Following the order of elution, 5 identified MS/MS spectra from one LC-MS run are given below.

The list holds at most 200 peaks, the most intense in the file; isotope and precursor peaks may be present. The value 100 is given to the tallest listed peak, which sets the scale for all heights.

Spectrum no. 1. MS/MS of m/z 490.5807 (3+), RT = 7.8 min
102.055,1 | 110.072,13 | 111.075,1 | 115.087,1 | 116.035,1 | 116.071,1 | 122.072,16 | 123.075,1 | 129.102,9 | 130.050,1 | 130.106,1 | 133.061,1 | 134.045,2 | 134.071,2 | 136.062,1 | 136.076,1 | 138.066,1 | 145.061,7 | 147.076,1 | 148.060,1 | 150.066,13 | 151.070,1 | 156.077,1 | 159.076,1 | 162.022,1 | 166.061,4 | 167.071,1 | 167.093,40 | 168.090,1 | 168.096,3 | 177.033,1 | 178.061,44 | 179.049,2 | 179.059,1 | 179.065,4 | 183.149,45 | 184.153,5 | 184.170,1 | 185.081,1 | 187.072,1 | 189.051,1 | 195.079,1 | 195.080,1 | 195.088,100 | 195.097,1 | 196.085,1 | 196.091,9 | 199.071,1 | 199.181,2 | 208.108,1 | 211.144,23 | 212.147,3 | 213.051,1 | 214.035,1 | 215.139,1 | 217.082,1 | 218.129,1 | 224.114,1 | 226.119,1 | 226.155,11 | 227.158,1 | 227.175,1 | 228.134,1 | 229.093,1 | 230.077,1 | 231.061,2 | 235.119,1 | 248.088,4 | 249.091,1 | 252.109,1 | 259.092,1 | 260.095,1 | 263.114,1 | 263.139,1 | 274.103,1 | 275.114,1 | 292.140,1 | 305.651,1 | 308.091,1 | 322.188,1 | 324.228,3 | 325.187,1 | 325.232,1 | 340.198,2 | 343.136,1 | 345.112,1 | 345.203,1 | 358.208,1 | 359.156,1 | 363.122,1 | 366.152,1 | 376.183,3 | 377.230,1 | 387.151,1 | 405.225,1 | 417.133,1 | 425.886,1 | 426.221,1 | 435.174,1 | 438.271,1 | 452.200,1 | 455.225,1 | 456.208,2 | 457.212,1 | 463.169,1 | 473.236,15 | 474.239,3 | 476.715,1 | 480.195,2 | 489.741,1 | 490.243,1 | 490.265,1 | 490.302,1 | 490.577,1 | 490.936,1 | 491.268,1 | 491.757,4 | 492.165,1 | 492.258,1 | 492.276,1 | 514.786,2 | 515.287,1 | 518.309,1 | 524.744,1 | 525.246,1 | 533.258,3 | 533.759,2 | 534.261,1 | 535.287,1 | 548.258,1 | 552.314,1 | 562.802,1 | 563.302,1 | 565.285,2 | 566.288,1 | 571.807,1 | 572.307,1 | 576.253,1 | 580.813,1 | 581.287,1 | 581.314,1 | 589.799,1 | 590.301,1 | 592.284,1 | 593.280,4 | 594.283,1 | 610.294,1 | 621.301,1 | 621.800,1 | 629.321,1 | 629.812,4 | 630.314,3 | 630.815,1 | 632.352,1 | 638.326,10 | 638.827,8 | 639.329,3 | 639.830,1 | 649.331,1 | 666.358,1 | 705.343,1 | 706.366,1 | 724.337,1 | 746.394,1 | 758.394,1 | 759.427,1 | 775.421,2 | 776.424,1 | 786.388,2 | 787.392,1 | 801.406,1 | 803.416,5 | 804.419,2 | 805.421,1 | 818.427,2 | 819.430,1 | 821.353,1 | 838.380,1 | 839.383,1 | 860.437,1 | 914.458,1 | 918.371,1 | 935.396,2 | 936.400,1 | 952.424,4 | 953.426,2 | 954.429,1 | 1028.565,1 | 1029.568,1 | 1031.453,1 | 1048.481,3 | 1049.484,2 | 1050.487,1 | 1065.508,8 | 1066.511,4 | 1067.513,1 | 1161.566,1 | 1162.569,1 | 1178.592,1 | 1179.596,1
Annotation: 134.045 [y1 +D]; 248.088 [y2 +N]; 376.183 [y3 +K]; 473.236 [y4 +P]; 610.294 [y5 +H]; 305.651 [y5++]; 724.337 [y6 +N]; 838.380 [y7 +N]; 952.424 [y8 +N]; 476.715 [y8++]; 1065.508 [y9 +L]; 533.258 [y9++]; 1178.592 [y10 +I]; 589.799 [y10++]; 638.326 [y11++ +P]; 425.886 [y11+++]; 195.088 [b2 +GH]; 292.140 [b3 +P]; 405.225 [b4 +I]; 518.309 [b5 +L]; 632.352 [b6 +N]; 746.394 [b7 +N]; 860.437 [b8 +N]; 116.035 [y1-H2O]; 230.077 [y2-H2O]; 231.061 [y2-NH3]; 359.156 [y3-NH3]; 455.225 [y4-H2O]; 456.208 [y4-NH3]; 592.284 [y5-H2O]; 821.353 [y7-NH3]; 935.396 [y8-NH3]; 1048.481 [y9-NH3]; 524.744 [y9-NH3++]; 1161.566 [y10-NH3]; 581.287 [y10-NH3++]; 629.321 [y11-H2O++]; 629.812 [y11-NH3++]; 167.093 [a2]; 377.230 [a4]; 490.577 [prec+++]; 183.149 [internal PI-CO]; 199.181 [internal IL-CO]; 211.144 [internal PI]; 224.114 [internal NH-CO]; 226.155 [internal PK]; 227.175 [internal IL]; 228.134 [internal LN]; 229.093 [internal NN]; 235.119 [internal HP]; 252.109 [internal NH]; 324.228 [internal PIL]; 340.198 [internal PKN]; 343.136 [internal NNN]; 366.152 [internal NNH]; 438.271 [internal PILN]; 480.195 [internal NNNH]; 552.314 [internal PILNN]; 666.358 [internal PILNNN]; 110.072 [imm(H)]; 111.075 [imm(H) 13C]; 168.096 [a2 13C]; 184.153 [internal PI-CO 13C]; 196.091 [b2 13C]; 212.147 [internal PI 13C]; 227.158 [internal PK 13C]; 249.091 [y2 13C]; 325.232 [internal PIL 13C]; 426.221 [y11+++ 13C]; 457.212 [y4-NH3 13C]; 474.239 [y4 13C]; 525.246 [y9-NH3++ 13C]; 533.759 [y9++ 13C]; 534.261 [y9++ 13C2]; 590.301 [y10++ 13C]; 630.314 [y11-NH3++ 13C]; 630.815 [y11-NH3++ 13C2]; 638.827 [y11++ 13C]; 639.329 [y11++ 13C2]; 639.830 [y11++ 13C3]; 839.383 [y7 13C]; 936.400 [y8-NH3 13C]; 953.426 [y8 13C]; 954.429 [y8 13C2]; 1049.484 [y9-NH3 13C]; 1050.487 [y9-NH3 13C2]; 1066.511 [y9 13C]; 1067.513 [y9 13C2]; 1162.569 [y10-NH3 13C]; 1179.596 [y10 13C]
Sequence: GHPILNNNHPKND, 0.99
Theoretical neutral mass: 1468.7171 Da
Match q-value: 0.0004
Stretches of unproven order: G1-H2

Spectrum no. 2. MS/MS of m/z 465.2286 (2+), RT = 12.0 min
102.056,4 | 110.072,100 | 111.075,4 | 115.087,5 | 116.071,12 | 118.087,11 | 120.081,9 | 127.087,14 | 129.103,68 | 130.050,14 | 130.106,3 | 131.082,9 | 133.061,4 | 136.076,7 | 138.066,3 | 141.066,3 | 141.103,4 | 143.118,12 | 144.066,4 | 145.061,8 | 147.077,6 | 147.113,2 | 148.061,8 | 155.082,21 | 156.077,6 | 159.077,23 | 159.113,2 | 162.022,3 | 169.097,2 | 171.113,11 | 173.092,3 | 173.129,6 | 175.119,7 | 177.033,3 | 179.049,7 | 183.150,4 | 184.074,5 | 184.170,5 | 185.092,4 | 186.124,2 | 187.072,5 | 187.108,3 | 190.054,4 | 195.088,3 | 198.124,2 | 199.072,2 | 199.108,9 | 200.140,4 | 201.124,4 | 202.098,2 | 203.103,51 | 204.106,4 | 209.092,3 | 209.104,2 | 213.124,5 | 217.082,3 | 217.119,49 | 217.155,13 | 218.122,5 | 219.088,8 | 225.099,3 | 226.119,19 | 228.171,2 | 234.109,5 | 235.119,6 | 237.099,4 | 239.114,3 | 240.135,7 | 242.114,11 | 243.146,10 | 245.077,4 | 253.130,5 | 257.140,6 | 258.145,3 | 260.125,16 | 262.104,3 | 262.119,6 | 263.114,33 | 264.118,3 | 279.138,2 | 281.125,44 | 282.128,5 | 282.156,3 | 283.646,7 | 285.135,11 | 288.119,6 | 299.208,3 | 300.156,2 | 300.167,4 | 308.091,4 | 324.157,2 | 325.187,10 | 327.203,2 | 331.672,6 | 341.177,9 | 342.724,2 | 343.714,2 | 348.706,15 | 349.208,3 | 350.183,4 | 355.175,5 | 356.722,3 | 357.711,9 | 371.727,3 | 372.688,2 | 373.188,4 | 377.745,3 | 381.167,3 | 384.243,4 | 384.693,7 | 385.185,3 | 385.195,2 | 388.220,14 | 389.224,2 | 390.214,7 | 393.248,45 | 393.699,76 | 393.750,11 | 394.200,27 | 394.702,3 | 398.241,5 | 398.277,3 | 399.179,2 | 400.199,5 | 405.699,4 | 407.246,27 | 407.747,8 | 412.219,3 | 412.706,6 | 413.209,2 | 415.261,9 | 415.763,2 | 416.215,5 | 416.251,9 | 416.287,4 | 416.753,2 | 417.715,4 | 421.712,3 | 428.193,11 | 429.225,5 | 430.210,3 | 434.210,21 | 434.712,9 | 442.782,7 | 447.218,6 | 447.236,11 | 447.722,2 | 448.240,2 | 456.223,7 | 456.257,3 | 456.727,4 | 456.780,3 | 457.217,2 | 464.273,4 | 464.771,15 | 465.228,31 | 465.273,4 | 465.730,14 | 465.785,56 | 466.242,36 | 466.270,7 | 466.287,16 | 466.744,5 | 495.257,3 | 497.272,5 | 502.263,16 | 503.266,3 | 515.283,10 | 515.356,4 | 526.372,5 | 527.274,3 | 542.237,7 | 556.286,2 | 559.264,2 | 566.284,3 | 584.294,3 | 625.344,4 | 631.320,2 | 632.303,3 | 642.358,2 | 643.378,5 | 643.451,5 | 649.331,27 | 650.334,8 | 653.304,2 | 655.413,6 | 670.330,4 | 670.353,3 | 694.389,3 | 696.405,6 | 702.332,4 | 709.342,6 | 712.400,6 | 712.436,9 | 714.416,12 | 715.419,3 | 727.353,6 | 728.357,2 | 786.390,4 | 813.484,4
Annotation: 203.103 [y2 +PS]; 260.125 [y3 +G]; 388.220 [y4 +K]; 502.263 [y5 +N]; 649.331 [y6 +F]; 786.390 [y7 +H]; 393.699 [y7++]; 144.066 [b1 +(ac)-T]; 281.125 [b2 +H]; 428.193 [b3 +F]; 542.237 [b4 +N]; 670.330 [b5 +K]; 727.353 [b6 +G]; 412.706 [b7++ +P]; 185.092 [y2-H2O]; 242.114 [y3-H2O]; 631.320 [y6-H2O]; 632.303 [y6-NH3]; 384.693 [y7-H2O++]; 385.185 [y7-NH3++]; 263.114 [b2-H2O]; 653.304 [b5-NH3]; 709.342 [b6-H2O]; 355.175 [b6-H2O++]; 116.071 [a1]; 253.130 [a2]; 400.199 [a3]; 456.223 [prec-H2O++]; 465.228 [prec++]; 300.167 [internal NKG]; 390.214 [internal FNK]; 399.179 [internal HFN]; 447.236 [internal FNKG]; 527.274 [internal HFNK]; 110.072 [imm(H)]; 120.081 [imm(F)]; 111.075 [imm(H) 13C]; 204.106 [y2 13C]; 264.118 [b2-H2O 13C]; 282.128 [b2 13C]; 385.195 [y7-H2O++ 13C]; 389.224 [y4 13C]; 394.200 [y7++ 13C]; 394.702 [y7++ 13C2]; 413.209 [b7++ 13C]; 448.240 [internal FNKG 13C]; 456.727 [prec-H2O++ 13C]; 465.730 [prec++ 13C]; 503.266 [y5 13C]; 650.334 [y6 13C]; 728.357 [b6 13C]
Sequence: (ac)-THFNKGPS, 0.99
Theoretical neutral mass: 928.4403 Da
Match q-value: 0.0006
Stretches of unproven order: none
Likely co-fragmented peptide: TGEKVKAVV/2 at m/z 465.79, with 118.087 [y1]; 159.077 [b2]; 217.155 [y2]; 288.119 [b3]; 416.215 [b4]; 416.287 [y4]; 515.283 [b5]; 515.356 [y5]; 643.378 [b6]; 643.451 [y6]; 714.416 [b7]; 813.484 [b8]

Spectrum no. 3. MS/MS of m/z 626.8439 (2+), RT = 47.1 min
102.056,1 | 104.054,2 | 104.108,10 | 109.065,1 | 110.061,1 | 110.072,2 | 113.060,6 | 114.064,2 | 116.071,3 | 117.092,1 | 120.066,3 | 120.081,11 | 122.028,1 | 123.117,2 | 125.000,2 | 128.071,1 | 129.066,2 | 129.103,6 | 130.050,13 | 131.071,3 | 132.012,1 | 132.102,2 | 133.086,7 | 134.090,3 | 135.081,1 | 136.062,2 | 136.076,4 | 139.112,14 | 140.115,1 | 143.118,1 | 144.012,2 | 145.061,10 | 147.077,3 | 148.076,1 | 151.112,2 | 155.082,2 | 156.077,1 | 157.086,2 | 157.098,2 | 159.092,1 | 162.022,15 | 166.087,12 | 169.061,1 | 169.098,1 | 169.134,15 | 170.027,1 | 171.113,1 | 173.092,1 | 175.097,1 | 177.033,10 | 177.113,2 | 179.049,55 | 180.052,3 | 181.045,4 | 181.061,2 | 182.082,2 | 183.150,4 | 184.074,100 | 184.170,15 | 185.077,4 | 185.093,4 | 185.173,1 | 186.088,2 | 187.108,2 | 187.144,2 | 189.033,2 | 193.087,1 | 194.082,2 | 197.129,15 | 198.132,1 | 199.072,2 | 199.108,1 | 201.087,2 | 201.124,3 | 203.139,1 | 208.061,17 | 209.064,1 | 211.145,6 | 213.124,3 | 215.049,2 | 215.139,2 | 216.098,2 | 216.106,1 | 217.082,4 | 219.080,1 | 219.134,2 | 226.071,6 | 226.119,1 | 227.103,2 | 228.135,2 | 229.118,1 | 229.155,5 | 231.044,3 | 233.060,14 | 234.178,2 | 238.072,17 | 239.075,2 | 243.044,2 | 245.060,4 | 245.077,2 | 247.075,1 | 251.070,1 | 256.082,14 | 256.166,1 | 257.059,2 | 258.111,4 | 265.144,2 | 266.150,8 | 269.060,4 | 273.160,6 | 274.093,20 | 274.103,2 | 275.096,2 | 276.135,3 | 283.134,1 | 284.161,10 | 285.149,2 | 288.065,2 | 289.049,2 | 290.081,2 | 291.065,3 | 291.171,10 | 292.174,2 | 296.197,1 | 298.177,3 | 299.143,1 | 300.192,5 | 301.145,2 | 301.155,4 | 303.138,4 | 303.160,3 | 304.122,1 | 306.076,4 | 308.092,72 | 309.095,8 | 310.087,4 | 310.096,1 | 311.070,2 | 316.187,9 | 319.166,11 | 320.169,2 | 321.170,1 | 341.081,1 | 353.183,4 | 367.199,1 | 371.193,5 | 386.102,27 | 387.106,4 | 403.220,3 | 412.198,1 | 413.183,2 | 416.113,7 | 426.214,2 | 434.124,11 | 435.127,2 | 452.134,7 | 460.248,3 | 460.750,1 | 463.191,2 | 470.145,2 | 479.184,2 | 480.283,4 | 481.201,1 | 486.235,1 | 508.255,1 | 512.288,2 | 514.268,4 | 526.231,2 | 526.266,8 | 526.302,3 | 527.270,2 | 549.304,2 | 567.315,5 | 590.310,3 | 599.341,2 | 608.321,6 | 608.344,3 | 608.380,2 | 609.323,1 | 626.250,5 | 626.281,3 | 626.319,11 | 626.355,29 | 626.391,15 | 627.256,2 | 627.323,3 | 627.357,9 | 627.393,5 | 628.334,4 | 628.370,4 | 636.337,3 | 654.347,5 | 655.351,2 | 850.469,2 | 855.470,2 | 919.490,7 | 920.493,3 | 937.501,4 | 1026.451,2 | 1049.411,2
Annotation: 120.066 [y1 +T]; 219.134 [y2 +V]; 316.187 [y3 +P]; 403.220 [y4 +S]; 599.341 [y6 +PV]; 185.093 [b2 +SP]; 284.161 [b3 +V]; 371.193 [b4 +S]; 567.315 [b6 +PV]; 654.347 [b7 +S]; 850.469 [b9 +PV]; 937.501 [b10 +S]; 102.056 [y1-H2O]; 201.124 [y2-H2O]; 298.177 [y3-H2O]; 266.150 [b3-H2O]; 353.183 [b4-H2O]; 549.304 [b6-H2O]; 636.337 [b7-H2O]; 919.490 [b10-H2O]; 157.098 [a2]; 256.166 [a3]; 626.355 [a7]; 655.351 [b7 13C]; 920.493 [b10-H2O 13C]
Sequence: SPVSPVSPVSPVT, 0.90
Theoretical neutral mass: 1251.6711 Da
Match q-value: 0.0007
Stretches of unproven order: S1-P2, P5-V6, P8-V9

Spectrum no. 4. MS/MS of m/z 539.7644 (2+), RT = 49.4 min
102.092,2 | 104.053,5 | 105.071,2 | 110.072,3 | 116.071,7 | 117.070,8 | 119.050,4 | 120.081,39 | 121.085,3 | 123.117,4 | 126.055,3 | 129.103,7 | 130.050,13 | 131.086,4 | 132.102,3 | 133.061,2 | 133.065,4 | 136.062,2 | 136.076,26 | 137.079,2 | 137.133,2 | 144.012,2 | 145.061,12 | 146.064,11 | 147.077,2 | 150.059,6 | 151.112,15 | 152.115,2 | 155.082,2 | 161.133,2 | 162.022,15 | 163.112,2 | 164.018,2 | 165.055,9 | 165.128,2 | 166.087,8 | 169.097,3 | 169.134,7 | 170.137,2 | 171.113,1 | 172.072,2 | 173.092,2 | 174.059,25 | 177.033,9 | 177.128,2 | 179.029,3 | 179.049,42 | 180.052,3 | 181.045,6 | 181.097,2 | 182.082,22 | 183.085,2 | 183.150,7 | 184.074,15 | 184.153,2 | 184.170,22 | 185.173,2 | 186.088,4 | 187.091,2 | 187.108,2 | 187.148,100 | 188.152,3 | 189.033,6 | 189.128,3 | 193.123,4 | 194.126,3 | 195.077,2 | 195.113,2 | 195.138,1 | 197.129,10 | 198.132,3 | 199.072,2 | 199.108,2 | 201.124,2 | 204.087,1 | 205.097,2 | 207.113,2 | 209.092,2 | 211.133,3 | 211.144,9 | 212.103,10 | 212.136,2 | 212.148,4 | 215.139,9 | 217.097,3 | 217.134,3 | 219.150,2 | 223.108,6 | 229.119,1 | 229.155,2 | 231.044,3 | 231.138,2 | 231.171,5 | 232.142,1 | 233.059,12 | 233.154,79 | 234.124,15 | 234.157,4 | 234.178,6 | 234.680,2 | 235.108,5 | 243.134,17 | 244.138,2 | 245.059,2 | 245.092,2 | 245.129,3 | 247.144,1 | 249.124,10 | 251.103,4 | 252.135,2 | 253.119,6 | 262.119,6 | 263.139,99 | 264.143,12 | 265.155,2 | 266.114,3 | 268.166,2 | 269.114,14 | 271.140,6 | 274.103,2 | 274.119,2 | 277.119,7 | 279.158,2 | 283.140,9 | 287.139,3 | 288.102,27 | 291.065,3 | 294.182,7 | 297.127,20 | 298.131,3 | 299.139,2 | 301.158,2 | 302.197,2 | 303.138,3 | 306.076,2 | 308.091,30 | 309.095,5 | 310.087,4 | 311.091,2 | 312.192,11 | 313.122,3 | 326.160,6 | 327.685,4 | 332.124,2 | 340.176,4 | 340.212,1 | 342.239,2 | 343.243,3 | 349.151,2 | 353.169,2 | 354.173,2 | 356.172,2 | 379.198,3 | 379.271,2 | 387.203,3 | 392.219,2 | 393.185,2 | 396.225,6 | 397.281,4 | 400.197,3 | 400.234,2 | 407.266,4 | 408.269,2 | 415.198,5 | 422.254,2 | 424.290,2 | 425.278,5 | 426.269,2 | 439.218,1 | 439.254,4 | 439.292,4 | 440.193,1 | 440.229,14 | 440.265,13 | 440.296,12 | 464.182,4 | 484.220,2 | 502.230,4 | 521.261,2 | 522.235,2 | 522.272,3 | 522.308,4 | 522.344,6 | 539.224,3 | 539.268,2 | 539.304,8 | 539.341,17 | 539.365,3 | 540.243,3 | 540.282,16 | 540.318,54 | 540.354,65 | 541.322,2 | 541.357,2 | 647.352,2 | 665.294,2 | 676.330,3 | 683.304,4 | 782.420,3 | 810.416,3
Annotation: 182.082 [y1 +Y]; 269.114 [y2 +S]; 683.304 [y6]; 212.103 [b2 +NP]; 283.140 [b3 +A]; 396.225 [b4 +L]; 647.352 [b7 +PPG]; 810.416 [b8 +Y]; 251.103 [y2-H2O]; 665.294 [y6-H2O]; 195.077 [b2-NH3]; 266.114 [b3-NH3]; 379.198 [b4-NH3]; 782.420 [a8]; 136.076 [imm(Y)]; 137.079 [imm(Y) 13C]; 183.085 [y1 13C]
Sequence: NPALPPGYSY, 0.90
Theoretical neutral mass: 1077.5131 Da
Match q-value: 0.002
Stretches of unproven order: N1-P2, P5-G7

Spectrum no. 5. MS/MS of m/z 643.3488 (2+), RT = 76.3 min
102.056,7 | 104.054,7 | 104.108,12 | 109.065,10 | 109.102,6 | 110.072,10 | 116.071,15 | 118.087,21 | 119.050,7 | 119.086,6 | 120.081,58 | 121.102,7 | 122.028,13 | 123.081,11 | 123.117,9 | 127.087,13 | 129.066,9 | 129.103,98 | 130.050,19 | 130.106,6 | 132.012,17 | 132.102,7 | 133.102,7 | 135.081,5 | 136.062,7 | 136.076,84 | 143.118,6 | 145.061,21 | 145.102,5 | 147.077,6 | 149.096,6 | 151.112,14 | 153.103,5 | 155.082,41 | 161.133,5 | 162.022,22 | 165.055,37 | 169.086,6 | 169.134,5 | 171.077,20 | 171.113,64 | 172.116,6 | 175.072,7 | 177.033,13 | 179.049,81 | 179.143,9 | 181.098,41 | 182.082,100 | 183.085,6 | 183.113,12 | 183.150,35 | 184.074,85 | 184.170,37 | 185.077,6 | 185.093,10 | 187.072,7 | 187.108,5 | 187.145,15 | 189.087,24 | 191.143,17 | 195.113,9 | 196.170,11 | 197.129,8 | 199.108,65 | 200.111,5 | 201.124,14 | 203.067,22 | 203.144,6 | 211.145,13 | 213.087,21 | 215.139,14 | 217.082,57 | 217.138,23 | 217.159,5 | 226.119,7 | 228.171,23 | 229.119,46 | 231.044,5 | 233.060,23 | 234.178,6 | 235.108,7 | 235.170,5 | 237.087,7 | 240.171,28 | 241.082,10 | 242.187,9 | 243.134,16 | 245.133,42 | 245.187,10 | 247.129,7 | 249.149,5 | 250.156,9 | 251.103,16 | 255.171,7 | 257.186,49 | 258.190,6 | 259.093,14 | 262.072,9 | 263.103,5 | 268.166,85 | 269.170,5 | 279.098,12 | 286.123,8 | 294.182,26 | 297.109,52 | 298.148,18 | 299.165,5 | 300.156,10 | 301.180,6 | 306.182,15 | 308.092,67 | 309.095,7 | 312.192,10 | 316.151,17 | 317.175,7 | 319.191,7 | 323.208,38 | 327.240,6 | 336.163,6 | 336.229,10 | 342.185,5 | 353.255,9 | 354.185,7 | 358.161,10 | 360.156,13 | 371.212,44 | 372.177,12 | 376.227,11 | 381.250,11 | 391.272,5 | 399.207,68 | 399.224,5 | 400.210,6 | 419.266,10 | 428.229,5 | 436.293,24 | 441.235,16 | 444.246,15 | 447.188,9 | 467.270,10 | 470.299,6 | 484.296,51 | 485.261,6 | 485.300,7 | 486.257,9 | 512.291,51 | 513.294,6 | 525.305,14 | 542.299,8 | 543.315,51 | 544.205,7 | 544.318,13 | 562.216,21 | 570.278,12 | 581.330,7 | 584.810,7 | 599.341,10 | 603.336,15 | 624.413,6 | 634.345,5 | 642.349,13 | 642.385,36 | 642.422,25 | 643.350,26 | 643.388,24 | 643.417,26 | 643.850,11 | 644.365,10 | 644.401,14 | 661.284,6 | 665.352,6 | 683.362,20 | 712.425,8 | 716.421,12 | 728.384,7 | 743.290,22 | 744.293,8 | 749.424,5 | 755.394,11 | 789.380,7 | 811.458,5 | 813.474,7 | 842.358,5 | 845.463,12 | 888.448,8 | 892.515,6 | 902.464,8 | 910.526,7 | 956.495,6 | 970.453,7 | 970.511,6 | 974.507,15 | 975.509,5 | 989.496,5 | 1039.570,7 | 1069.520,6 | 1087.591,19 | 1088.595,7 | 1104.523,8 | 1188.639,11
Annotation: 118.087 [y1 +V]; 247.129 [y2 +E]; 603.336 [y5 +KVE]; 716.421 [y6 +L]; 845.463 [y7 +E]; 974.507 [y8 +E]; 1087.591 [y9 +L]; 1188.639 [y10 +T]; 199.108 [b2 +PT]; 312.192 [b3 +L]; 441.235 [b4 +E]; 570.278 [b5 +E]; 683.362 [b6 +L]; 811.458 [b7 +K]; 910.526 [b8 +V]; 1039.570 [b9 +E]; 584.810 [b10++ +E]; 229.119 [y2-H2O]; 358.161 [y3-H2O]; 956.495 [y8-H2O]; 181.098 [b2-H2O]; 294.182 [b3-H2O]; 665.352 [b6-H2O]; 892.515 [b8-H2O]; 171.113 [a2]; 634.345 [prec-H2O++]; 643.350 [prec++]; 102.056 [imm(E)]; 172.116 [a2 13C]; 200.111 [b2 13C]; 643.850 [prec++ 13C]; 975.509 [y8 13C]; 1088.595 [y9 13C]
Sequence: PTLEELKVEEV, 0.99
Theoretical neutral mass: 1284.6813 Da
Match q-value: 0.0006
Stretches of unproven order: none

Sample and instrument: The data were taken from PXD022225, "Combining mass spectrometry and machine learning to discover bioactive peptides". The biological material was derived from Mus musculus. Peptidome map of seven metabolically active mouse tissues (liver, muscle, ileum, brain, pancreas, epididymal and subcutaneous fat) from four diabetes-research mouse groups: leptin receptor-deficient db/db versus db/+ on C57BL/KS, and C57BL/6J on low-fat versus high-fat diet, with 12 animals per group. The data were used to train a machine learning model that ranks candidate bioactive peptides, some of which were then tested for function. Keep in mind that nobody digested this sample with a protease before measuring it. Note that fragmentation was by HCD.